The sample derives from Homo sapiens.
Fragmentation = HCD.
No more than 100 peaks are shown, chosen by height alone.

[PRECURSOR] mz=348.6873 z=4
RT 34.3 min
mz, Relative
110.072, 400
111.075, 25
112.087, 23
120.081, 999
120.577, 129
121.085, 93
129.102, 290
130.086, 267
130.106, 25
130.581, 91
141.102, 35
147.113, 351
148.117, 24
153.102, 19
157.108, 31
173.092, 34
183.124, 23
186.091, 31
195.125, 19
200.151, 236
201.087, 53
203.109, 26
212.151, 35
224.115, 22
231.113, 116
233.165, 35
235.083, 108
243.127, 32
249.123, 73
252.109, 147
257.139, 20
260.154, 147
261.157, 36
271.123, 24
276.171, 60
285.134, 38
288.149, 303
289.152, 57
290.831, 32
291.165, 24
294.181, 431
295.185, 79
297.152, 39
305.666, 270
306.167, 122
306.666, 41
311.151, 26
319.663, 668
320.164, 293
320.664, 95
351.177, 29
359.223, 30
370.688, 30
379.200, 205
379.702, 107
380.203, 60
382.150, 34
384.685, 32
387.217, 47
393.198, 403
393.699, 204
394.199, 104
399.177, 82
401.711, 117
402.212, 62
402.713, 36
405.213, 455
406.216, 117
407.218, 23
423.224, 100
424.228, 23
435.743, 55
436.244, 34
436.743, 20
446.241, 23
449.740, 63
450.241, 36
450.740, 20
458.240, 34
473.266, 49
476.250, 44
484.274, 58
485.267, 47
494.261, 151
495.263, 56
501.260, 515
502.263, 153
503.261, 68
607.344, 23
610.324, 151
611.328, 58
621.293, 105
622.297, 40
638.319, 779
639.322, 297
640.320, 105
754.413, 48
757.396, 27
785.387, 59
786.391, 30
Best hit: RMVNHFIAEFK [confident]
Modified residues: none; Molecular formula: C64H98N18O15S; Mass error: +1.5 ppm; Protein's organism: Homo sapiens
Matched peaks:
- 110.072: imm(H)
- 111.075: imm(H) M+1
- 112.087: imm(R-NH3)
- 120.081: imm(F)
- 121.085: imm(F) M+1
- 129.102: y1-H2O
- 130.086: y1-NH3
- 130.106: y1-H2O M+1
- 147.113: y1
- 148.117: y1 M+1
- 173.092: int AE-CO
- 201.087: int AE
- 203.109: y3-H2O²⁺
- 224.115: int NH-CO
- 233.165: int FI-CO
- 252.109: int NH
- 257.139: int HF-CO
- 260.154: a2
- 261.157: int FI
- 271.123: b2-NH3
- 276.171: y2-H2O
- 285.134: int HF
- 288.149: b2
- 289.152: b2 M+1
- 294.181: y2
- 295.185: y2 M+1
- 311.151: b5-NH3²⁺
- 319.663: b5²⁺
- 320.164: b5²⁺ M+1
- 320.664: b5²⁺ M+2
- 351.177: int VNH
- 359.223: a3
- 384.685: b6-NH3²⁺
- 387.217: b3
- 393.198: b6²⁺
- 393.699: b6²⁺ M+1
- 394.199: b6²⁺ M+2
- 399.177: int NHF
- 405.213: y3-H2O
- 406.216: y3-H2O M+1
- 407.218: y3-H2O M+2
- 423.224: y3
- 424.228: y3 M+1
- 446.241: y7²⁺
- 449.740: b7²⁺
- 450.241: b7²⁺ M+1
- 450.740: b7²⁺ M+2
- 473.266: a4
- 476.250: y4-H2O
- 494.261: y4
- 495.263: y4 M+1
- 501.260: b4
- 502.263: b4 M+1
- 607.344: y5
- 610.324: a5
- 611.328: a5 M+1
- 621.293: b5-NH3
- 622.297: b5-NH3 M+1
- 638.319: b5
- 639.322: b5 M+1
- 640.320: b5 M+2
- 754.413: y6
- 757.396: a6
- 785.387: b6
- 786.391: b6 M+1